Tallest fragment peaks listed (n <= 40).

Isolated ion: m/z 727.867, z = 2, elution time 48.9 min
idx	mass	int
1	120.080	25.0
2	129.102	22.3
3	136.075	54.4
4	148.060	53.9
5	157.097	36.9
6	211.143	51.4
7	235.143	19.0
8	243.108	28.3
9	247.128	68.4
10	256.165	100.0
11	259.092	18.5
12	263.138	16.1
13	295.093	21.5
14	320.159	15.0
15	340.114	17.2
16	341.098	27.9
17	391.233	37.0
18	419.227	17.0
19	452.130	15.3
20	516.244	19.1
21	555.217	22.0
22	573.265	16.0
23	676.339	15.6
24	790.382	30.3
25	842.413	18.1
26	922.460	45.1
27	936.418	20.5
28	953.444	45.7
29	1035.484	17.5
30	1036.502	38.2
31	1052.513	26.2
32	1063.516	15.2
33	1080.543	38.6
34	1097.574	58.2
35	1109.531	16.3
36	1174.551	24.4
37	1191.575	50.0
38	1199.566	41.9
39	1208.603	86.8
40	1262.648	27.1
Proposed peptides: {"VGVYNGKTFNQVE": "very strong, 99%"}
Elemental formula: C65H99N17O21
Intensity explained: 64%
Source protein: Small ribosomal subunit protein uS19 (RPS15, P62841)
Protein positions: 94-106
Interpreted peaks:
- 148.060: y1
- 247.128: y2
- 922.460: y8
- 1036.502: y9
- 1199.566: y10
- 157.097: b2
- 256.165: b3
- 419.227: b4
- 1080.543: b10
- 1208.603: b11
- 516.244: b5-NH3
- 573.265: b6-NH3
- 1063.516: b10-NH3
- 1191.575: b11-NH3
- 129.102: a2
- 391.233: a4
- 235.143: int VY-CO
- 243.108: int NQ
- 263.138: int VY
- 320.159: int GVY
- 120.080: immonium F
- 136.075: immonium Y

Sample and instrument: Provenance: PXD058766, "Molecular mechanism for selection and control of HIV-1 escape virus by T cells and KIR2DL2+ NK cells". The study covers Homo sapiens and Human immunodeficiency virus 1. Recorded for this sample: strain: CD4.221-C*12:02; material: B lymphoblastoid cells; treatment: HIV-1 NL4-3 infection; genotype: virus wild type; time: 3 days post infection; extract: HLA class I peptides (W6/32 immunoprecipitation); fraction: even fraction pool. There was no protease digestion in this experiment. Which instrument? Q Exactive HF.